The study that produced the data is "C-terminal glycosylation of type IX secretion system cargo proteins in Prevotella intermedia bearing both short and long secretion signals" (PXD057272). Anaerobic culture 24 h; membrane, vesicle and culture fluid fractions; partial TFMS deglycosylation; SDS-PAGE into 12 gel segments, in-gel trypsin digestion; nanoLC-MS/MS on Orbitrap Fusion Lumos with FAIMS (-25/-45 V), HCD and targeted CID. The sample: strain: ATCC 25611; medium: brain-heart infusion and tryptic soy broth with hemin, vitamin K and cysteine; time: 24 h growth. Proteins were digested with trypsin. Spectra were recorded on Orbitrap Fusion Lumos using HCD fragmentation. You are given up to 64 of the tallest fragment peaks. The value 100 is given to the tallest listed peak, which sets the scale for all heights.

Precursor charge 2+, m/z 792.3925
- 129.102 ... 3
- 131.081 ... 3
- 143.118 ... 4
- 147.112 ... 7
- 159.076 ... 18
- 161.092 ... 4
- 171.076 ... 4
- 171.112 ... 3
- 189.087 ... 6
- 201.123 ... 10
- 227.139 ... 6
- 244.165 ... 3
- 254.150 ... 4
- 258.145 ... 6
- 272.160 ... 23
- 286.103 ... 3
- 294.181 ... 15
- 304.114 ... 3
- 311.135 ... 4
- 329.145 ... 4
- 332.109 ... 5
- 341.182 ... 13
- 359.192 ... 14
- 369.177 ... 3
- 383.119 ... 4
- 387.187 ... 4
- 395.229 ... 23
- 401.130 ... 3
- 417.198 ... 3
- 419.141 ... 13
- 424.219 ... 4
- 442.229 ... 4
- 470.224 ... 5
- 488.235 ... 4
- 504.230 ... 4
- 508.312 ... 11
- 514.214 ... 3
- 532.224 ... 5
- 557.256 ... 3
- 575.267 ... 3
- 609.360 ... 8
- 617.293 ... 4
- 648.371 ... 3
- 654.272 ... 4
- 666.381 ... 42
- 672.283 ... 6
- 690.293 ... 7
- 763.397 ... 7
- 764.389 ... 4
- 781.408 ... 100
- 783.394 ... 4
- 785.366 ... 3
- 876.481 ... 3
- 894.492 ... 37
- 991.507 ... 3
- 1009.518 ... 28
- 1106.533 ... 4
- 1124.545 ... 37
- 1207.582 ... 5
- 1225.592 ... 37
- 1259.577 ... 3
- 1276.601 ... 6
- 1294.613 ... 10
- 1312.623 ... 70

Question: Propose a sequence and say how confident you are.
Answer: TGISTDDIDGTLTFK (0.99)

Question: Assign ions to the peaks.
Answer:
mz,ion
129.102,y1-H2O
131.081,a2
143.118,GI-CO internal
147.112,y1
159.076,b2
161.092,ST-CO internal
171.076,ST-H2O internal
171.112,GI internal
189.087,ST internal
201.123,IS internal
244.165,a3
254.150,b3-H2O
258.145,GIS internal
272.160,b3
286.103,STD-H2O internal
294.181,y2
304.114,STD internal
332.109,TDD internal
341.182,b4-H2O
359.192,b4
387.187,IDGT internal
395.229,y3
417.198,ISTD internal
419.141,STDD internal
442.229,b5-H2O
508.312,y4
557.256,b6-H2O
575.267,b6
609.360,y5
648.371,y6-H2O
666.381,y6
672.283,b7-H2O
690.293,b7
763.397,y7-H2O
781.408,y7
783.394,p-H2O(2+)
785.366,b8-H2O
876.481,y8-H2O
894.492,y8
991.507,y9-H2O
1009.518,y9
1106.533,y10-H2O
1124.545,y10
1207.582,y11-H2O
1225.592,y11
1294.613,y12-H2O
1312.623,y12